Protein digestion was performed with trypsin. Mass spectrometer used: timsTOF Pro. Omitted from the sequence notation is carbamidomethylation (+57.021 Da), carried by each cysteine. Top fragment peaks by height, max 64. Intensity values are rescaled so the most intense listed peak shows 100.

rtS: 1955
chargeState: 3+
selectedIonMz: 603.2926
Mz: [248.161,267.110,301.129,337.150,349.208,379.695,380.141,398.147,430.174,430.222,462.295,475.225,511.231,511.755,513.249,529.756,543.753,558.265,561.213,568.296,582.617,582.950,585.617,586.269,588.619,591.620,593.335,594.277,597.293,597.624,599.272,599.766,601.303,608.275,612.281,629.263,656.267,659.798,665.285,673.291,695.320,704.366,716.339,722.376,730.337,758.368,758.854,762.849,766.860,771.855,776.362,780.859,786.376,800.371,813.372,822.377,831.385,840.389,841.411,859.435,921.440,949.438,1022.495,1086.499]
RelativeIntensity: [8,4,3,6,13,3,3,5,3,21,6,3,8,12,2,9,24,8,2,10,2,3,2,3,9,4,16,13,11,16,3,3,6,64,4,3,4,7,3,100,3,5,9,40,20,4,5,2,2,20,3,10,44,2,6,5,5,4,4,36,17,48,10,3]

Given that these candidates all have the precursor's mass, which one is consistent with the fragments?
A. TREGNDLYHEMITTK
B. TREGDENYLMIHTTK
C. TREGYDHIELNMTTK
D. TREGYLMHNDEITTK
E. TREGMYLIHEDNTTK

Candidate A.

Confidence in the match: high
Marked peaks:
y2	248.161
internal HE	267.110
internal YH	301.129
b6++	337.150
y3	349.208
internal HEM-H2O	380.141
internal HEM	398.147
internal YHE	430.174
y7++	430.222
y4	462.295
b8++	475.225
internal HEMI	511.231
y8++	511.755
b9++	543.753
b5	558.265
internal YHEM	561.213
y9++	568.296
y5	593.335
parent-H2O+++	597.293
parent-NH3+++	597.624
b10-H2O++	599.272
b10-NH3++	599.766
b10++	608.275
b6-NH3	656.267
b11-NH3++	665.285
b6	673.291
y6-H2O	704.366
y6	722.376
b12++	730.337
y13-H2O++	766.860
b13-H2O++	771.855
b13++	780.859
b7	786.376
b14-H2O++	822.377
b14++	831.385
y7	859.435
a8	921.440
b8	949.438
y8	1022.495
b9	1086.499